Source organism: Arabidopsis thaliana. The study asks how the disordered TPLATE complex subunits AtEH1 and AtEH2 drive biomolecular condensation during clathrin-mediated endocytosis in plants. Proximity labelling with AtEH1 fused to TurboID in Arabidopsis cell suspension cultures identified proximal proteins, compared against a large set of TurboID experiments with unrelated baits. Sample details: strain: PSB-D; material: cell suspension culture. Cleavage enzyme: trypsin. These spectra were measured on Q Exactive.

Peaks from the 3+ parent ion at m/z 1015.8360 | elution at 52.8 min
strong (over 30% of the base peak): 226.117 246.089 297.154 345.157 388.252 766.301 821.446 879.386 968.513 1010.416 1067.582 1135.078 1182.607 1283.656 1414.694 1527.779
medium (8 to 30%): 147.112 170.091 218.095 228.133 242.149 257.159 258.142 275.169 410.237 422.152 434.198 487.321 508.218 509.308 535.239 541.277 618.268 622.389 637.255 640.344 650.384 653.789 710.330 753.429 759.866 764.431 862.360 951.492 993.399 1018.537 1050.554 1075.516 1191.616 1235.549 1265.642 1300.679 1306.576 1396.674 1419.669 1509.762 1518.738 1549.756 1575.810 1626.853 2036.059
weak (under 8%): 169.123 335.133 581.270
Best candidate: NMVYEEIMPQALVLMTDVFGNYVIQK
P(correct): 90%
Other contenders: nothing close
PTMs: none; Elemental formula: C138H217N31O40S3; Calculated monoisotopic mass: 3044.5061 Da; Mass error: -6.5 ppm; Explained intensity: 78%; Order taken from the database: N1-M2, P9-A11
Peaks accounted for:
- y1, 147.112
- y2, 275.169
- y3, 388.252
- y4, 487.321
- y5, 650.384
- y6, 764.431
- y7, 821.446
- y8, 968.513
- y9, 1067.582
- y10, 1182.607
- y11, 1283.656
- y12, 1414.694
- y13, 1527.779
- y14, 1626.853
- y18, 2036.059
- y18^2, 1018.537
- b2, 246.089
- b3, 345.157
- b4, 508.218
- b5, 637.255
- b6, 766.301
- b7, 879.386
- b11, 1306.576
- y2-H2O, 257.159
- y2-NH3, 258.142
- y8-NH3, 951.492
- y9-NH3, 1050.554
- y11-H2O, 1265.642
- y12-H2O, 1396.674
- y13-H2O, 1509.762
- b7-NH3, 862.360
- b8-NH3, 993.399
- a2, 218.095
- PQ internal, 226.117
- IQ internal, 242.149
- PQA internal, 297.154
- GNY internal, 335.133
- PQAL internal, 410.237
- YEE internal, 422.152
- GNYV internal, 434.198
- PQALV internal, 509.308
- YEEI internal, 535.239
- PQALVL internal, 622.389